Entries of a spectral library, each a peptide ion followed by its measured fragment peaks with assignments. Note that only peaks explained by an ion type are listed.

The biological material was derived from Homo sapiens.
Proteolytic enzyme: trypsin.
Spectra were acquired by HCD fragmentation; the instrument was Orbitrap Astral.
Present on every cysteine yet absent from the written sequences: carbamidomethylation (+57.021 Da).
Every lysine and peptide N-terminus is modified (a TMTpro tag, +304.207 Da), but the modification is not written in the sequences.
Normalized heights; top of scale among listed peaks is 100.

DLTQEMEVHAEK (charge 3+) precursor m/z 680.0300
Mz = 110.071 | rel = 70 | label = immonium H,
Mz = 181.108 | rel = 9 | label = int. HA-28,
Mz = 209.104 | rel = 9 | label = int. HA,
Mz = 237.134 | rel = 7 | label = int. VH,
Mz = 261.090 | rel = 10 | label = int. EM,
Mz = 305.215 | rel = 14 | label = intact tag,
Mz = 317.195 | rel = 12 | label = y3-18^2,
Mz = 317.688 | rel = 7 | label = y3-17^2,
Mz = 338.144 | rel = 7 | label = int. HAE,
Mz = 394.733 | rel = 11 | label = y4^2,
Mz = 420.240 | rel = 21 | label = b1,
Mz = 444.267 | rel = 4 | label = y5^2,
Mz = 451.320 | rel = 100 | label = y1,
Mz = 533.328 | rel = 32 | label = b2,
Mz = 580.363 | rel = 31 | label = y2,
Mz = 616.363 | rel = 15 | label = b3-18,
Mz = 634.373 | rel = 18 | label = b3,
Mz = 638.824 | rel = 7 | label = y8^2,
Mz = 651.396 | rel = 44 | label = y3,
Mz = 674.355 | rel = 8 | label = prec-17^3,
Mz = 694.345 | rel = 10 | label = b9^2,
Mz = 729.862 | rel = 4 | label = b10^2,
Mz = 762.432 | rel = 8 | label = b4,
Mz = 788.455 | rel = 25 | label = y4,
Mz = 887.523 | rel = 6 | label = y5,
Mz = 891.474 | rel = 31 | label = b5,
Mz = 1022.516 | rel = 7 | label = b6,
Mz = 1151.559 | rel = 38 | label = b7
ID confidence: 0.99

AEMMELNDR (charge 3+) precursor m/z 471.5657
Mz = 112.087 | rel = 6 | label = immonium R-17,
Mz = 158.092 | rel = 6 | label = y1-17,
Mz = 175.119 | rel = 29 | label = y1,
Mz = 215.138 | rel = 4 | label = int. EL-28,
Mz = 225.123 | rel = 2 | label = int. EL-18,
Mz = 228.134 | rel = 2 | label = int. LN,
Mz = 230.076 | rel = 2 | label = int. ND,
Mz = 233.096 | rel = 1 | label = int. EM-28,
Mz = 243.132 | rel = 1 | label = int. EL,
Mz = 261.090 | rel = 6 | label = int. EM,
Mz = 272.136 | rel = 1 | label = y2-18,
Mz = 273.120 | rel = 5 | label = y2-17,
Mz = 290.145 | rel = 5 | label = y2,
Mz = 305.213 | rel = 5 | label = intact tag,
Mz = 348.256 | rel = 7 | label = a1,
Mz = 374.171 | rel = 1 | label = int. MEL,
Mz = 376.251 | rel = 28 | label = b1,
Mz = 387.163 | rel = 8 | label = y3-17,
Mz = 389.182 | rel = 2 | label = y6^2,
Mz = 404.189 | rel = 21 | label = y3,
Mz = 477.297 | rel = 14 | label = a2,
Mz = 499.264 | rel = 2 | label = y4-18,
Mz = 500.244 | rel = 4 | label = y4-17,
Mz = 505.293 | rel = 100 | label = b2,
Mz = 517.272 | rel = 54 | label = y4,
Mz = 608.338 | rel = 6 | label = a3,
Mz = 618.321 | rel = 4 | label = b3-18,
Mz = 628.305 | rel = 14 | label = y5-18,
Mz = 629.289 | rel = 4 | label = y5-17,
Mz = 636.335 | rel = 67 | label = b3,
Mz = 646.314 | rel = 61 | label = y5,
Mz = 767.380 | rel = 21 | label = b4,
Mz = 777.354 | rel = 24 | label = y6,
Mz = 868.424 | rel = 3 | label = a5,
Mz = 896.421 | rel = 8 | label = b5,
Mz = 908.398 | rel = 1 | label = y7
ID confidence: 0.99